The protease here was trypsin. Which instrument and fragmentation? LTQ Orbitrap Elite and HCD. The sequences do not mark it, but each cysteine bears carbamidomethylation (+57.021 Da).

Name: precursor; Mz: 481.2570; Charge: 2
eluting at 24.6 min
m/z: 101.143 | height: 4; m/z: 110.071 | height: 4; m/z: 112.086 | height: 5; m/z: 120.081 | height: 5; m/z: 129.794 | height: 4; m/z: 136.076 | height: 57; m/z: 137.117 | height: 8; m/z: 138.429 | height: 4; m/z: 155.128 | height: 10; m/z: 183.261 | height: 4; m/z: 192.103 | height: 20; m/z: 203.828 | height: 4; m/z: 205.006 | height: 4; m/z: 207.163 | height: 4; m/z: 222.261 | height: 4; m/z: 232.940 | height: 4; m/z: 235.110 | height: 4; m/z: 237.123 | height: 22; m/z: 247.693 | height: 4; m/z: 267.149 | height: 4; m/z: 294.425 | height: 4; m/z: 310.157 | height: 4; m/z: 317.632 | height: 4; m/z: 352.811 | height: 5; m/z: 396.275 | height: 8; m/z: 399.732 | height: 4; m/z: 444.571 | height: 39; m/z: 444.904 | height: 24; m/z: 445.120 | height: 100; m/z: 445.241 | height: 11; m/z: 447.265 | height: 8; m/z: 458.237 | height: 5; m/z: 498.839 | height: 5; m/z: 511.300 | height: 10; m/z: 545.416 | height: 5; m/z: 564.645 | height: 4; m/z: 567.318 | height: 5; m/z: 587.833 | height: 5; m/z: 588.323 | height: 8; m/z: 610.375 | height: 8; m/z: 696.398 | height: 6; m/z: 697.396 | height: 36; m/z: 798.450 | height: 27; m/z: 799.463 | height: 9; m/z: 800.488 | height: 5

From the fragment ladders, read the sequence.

Charge 2+ and m/z 481.2570 put the neutral mass of the precursor at 960.499 Da.

The y series is read from the C-terminus and starts from water plus a proton (19.018):
y1 155.128: +136.110 = K(+8.01)
y3 396.275: +241.147 = a gap that could be L/I + Q
y4 511.300: +115.025 = D
y5 610.375: +99.075 = V
y6 697.396: +87.021 = S
y7 798.450: +101.054 = T
From: last y ion; to: whole peptide (MH+); difference: 163.06 = Y

Putting the steps together: YTSVD<gap 241.147>K(+8.01). This is not a full sequence.

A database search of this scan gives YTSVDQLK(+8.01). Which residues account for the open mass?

241.147: QL, 241.143 by calculation
Peptide mass: 960.501 Da (calculated).

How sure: confident
Ion assignments:
| m/z | ion |
|---|---|
| 155.128 | y1 |
| 396.275 | y3 |
| 511.300 | y4 |
| 610.375 | y5 |
| 697.396 | y6 |
| 798.450 | y7 |
| 399.732 | y7²⁺ |
| 137.117 | y1-H2O |
| 237.123 | a2 |
| 136.076 | immonium Y |